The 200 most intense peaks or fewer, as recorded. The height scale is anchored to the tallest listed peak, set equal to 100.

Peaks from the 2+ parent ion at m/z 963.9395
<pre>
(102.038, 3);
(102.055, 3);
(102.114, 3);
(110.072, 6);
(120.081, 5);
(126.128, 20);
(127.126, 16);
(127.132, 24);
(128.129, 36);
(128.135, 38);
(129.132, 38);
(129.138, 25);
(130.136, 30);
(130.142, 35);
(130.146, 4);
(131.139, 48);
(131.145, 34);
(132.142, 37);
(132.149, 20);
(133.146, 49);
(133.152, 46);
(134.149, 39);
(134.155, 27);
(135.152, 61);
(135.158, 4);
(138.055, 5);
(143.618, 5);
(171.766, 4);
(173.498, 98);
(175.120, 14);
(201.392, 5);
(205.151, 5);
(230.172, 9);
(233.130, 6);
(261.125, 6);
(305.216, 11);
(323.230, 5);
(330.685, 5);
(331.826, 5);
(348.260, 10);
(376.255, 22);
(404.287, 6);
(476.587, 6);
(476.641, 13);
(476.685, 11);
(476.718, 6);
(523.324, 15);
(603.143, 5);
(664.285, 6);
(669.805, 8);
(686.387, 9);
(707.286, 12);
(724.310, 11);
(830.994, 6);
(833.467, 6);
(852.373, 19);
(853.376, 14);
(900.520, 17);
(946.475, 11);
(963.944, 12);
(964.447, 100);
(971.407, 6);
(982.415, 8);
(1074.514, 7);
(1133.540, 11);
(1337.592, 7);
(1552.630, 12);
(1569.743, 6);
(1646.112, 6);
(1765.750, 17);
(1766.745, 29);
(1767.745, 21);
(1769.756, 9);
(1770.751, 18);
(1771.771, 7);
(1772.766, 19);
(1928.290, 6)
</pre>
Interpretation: [TMTpro]-AFYMEEGAPYC[Carbamidomethyl]ER
How sure: 0.99
Modified residues: a TMTpro tag on the N-terminus and carbamidomethylation on C11
Theoretical neutral mass: 1925.8613 Da
Mass error: +1.7 ppm
Species: Mus musculus
Measured neutral mass: 1925.864 Da
Interpreted peaks: 102.06 [E immonium] | 120.08 [F immonium] | 126.13 [tag reporter] | 127.13 [tag reporter] | 127.13 [tag reporter] | 128.13 [tag reporter] | 128.14 [tag reporter] | 129.13 [tag reporter] | 129.14 [tag reporter] | 130.14 [tag reporter] | 130.14 [tag reporter] | 130.15 [tag reporter] | 131.14 [tag reporter] | 131.15 [tag reporter] | 132.14 [tag reporter] | 132.15 [tag reporter] | 133.15 [tag reporter] | 133.15 [tag reporter] | 134.15 [tag reporter] | 134.16 [tag reporter] | 135.15 [tag reporter] | 135.16 [tag reporter] | 175.12 [y(1)] | 305.22 [cleaved tag] | 348.26 [a(1)] | 376.26 [b(1)] | 523.32 [b(2)] | 686.39 [b(3)] | 707.29 [y(5)-NH3] | 724.31 [y(5)] | 852.37 [y(7)] | 853.38 [y(7)+i] | 946.48 [b(5)] | 963.94 [precursor^2]

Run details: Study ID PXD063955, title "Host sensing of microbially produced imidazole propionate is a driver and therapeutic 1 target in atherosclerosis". Taxon: Mus musculus. The protease here was trypsin. Mass spectrometer: Orbitrap Fusion. Fragmentation method: HCD.